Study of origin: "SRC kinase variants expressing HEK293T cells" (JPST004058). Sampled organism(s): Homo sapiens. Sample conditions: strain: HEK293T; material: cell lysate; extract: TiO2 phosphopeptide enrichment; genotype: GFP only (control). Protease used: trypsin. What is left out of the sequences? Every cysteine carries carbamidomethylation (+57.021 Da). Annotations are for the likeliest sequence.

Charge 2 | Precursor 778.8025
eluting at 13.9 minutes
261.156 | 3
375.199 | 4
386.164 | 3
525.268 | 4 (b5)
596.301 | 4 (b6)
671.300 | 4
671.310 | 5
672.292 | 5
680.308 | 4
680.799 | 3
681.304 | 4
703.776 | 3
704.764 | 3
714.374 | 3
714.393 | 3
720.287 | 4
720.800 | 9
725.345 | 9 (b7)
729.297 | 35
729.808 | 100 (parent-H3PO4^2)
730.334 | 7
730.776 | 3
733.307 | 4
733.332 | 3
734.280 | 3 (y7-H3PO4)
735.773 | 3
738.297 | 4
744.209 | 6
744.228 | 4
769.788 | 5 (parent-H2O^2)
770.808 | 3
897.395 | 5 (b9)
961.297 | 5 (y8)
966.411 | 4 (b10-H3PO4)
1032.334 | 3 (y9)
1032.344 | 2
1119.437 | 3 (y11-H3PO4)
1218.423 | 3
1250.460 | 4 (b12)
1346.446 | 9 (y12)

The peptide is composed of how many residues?
The peptide is 14 residues long.

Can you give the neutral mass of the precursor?
1555.590 Da, where the mass equals 2 times (m/z − 1.00728).

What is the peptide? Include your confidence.
  PLEGQAEGDS[Phospho]GECK (near certain)

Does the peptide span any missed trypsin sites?
The peptide contains none.

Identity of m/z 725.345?
The m/z 725.345 peak is b7, meaning the first 7 residues (PLEGQAE), charge 1+.

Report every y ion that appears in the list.
y8, y9 and y12.

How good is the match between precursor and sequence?
The calculated m/z equals 778.8004; accordingly, the error equals +2.7 ppm.